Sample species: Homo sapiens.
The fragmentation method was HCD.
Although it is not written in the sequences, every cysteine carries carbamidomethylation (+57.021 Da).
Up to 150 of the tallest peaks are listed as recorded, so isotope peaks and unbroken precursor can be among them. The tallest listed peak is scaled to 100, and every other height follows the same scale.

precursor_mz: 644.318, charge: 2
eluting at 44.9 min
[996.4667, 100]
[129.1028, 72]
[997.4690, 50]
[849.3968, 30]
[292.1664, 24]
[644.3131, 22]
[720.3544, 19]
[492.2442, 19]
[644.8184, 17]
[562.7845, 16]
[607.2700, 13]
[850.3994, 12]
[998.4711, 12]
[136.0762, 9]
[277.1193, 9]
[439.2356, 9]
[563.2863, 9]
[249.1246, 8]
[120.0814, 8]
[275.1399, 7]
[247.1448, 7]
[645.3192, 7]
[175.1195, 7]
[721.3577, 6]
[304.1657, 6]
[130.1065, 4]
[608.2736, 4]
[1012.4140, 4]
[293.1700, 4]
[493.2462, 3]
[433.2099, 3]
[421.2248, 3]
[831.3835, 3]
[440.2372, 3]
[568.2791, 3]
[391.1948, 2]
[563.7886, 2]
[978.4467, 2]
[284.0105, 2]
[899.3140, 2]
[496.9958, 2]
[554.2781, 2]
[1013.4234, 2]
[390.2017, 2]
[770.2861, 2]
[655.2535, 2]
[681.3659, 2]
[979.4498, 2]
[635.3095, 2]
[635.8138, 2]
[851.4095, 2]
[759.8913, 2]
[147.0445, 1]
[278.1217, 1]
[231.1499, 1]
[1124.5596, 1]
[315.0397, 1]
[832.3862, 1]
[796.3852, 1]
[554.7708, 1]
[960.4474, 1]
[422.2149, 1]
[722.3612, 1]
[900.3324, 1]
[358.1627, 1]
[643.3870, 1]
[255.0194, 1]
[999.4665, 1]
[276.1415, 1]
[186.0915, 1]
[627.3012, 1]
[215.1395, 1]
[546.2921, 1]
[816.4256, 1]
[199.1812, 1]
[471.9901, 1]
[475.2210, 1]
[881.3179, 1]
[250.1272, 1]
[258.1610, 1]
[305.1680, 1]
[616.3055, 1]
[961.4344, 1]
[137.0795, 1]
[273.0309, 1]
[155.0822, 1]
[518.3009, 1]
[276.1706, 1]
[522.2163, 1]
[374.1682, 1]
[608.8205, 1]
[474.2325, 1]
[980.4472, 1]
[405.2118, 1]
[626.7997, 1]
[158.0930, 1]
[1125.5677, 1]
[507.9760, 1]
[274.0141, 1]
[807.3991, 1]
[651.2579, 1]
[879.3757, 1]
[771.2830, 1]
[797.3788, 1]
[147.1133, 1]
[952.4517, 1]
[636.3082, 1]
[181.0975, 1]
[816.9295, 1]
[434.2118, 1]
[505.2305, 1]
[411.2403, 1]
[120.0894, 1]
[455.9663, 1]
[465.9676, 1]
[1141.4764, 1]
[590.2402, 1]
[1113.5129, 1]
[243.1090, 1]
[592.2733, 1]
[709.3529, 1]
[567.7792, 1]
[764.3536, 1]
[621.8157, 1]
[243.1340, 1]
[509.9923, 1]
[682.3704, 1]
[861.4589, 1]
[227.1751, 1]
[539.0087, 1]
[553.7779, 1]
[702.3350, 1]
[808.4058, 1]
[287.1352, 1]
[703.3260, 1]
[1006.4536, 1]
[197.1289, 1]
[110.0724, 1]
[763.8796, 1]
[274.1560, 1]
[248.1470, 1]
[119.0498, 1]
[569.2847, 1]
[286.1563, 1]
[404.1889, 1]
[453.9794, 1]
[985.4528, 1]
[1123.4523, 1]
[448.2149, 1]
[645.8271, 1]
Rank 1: YKFELDTSER (confidence 0.99)
Calculated monoisotopic mass: 1286.6143 Da; Backbone bonds with an ion: 9 of 9; Protein's organism: Homo sapiens; Observed mass: 1286.621 Da; Order taken from the database: none
Marked peaks:
y8	996.4667
y8 M+1	997.4690
y7	849.3968
b2	292.1664
prec²⁺	644.3131
y6	720.3544
y4	492.2442
prec²⁺ M+1	644.8184
y9²⁺	562.7845
y5	607.2700
y7 M+1	850.3994
y8 M+2	998.4711
imm(Y)	136.0762
internal-FE	277.1193
b3	439.2356
y9²⁺ M+1	563.2863
internal-FE-CO	249.1246
imm(F)	120.0814
b2-NH3	275.1399
prec²⁺ M+2	645.3192
y1	175.1195
y6 M+1	721.3577
y2	304.1657
y5 M+1	608.2736
b2 M+1	293.1700
y4 M+1	493.2462
b3-H2O	421.2248
y7-H2O	831.3835
b3 M+1	440.2372
b4	568.2791
y3	391.1948
y9²⁺ M+2	563.7886
y8-H2O	978.4467
internal-FEL	390.2017
b5	681.3659
y8-H2O M+1	979.4498
prec-H2O²⁺	635.3095
prec-H2O²⁺ M+1	635.8138
y7 M+2	851.4095
internal-FE M+1	278.1217
y9	1124.5596
y7-H2O M+1	832.3862
b6	796.3852
y6 M+2	722.3612
internal-ELD	358.1627
y8 M+3	999.4665
b2-NH3 M+1	276.1415
internal-EL-CO	215.1395
y4-NH3	475.2210
internal-FE-CO M+1	250.1272
y2 M+1	305.1680
imm(Y) M+1	137.0795
internal-KFEL	518.3009
internal-KF	276.1706
y3-NH3	374.1682
y4-H2O	474.2325
y8-H2O M+2	980.4472
internal-KFE	405.2118
y1-NH3	158.0930
y9 M+1	1125.5677
internal-FELD	505.2305
a3	411.2403
y5-NH3	590.2402
b9	1113.5129
internal-EL	243.1340
b5 M+1	682.3704
y9-H2O²⁺	553.7779
y2-NH3	287.1352
y6-NH3	703.3260
b2-H2O	274.1560
b4 M+1	569.2847